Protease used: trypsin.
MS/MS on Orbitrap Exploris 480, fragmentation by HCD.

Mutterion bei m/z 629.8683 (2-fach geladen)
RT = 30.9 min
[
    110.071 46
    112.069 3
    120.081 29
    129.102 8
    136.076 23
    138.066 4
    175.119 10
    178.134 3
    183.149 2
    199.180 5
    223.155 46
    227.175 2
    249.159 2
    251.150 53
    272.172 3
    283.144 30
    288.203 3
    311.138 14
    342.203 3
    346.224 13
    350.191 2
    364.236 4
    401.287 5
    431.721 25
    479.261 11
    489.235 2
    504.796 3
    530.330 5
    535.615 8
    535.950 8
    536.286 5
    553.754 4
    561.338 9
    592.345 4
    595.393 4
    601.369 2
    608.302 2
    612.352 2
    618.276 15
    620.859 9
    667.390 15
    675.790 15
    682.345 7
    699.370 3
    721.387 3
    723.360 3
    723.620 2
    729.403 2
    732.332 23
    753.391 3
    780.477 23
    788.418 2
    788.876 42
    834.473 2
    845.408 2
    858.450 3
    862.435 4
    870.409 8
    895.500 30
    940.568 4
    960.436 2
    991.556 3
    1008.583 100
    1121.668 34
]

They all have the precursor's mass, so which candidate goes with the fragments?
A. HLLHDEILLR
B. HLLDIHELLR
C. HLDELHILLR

B, which is HLLDIHELLR. Match counts for b and y ions: 11 for A, 17 for B and 10 for C.

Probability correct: 99%
Fragment assignments: 1008.583 = y8; 251.150 = b2; 223.155 = a2; 110.071 = H immonium; 1121.668 = y9; 895.500 = y7; 780.477 = y6; 667.390 = y5; 346.224 = b3-H2O; 479.261 = b4; 175.119 = y1; 620.859 = p-H2O^2+; 561.338 = y9^2+; 530.330 = y4; 199.180 = internal-LL-CO; 401.287 = y3; 364.236 = b3; 592.345 = b5; 288.203 = y2; 504.796 = y8^2+; 342.203 = internal-LLD; 991.556 = y8-NH3; 858.450 = b7; 729.403 = b6; 227.175 = internal-LL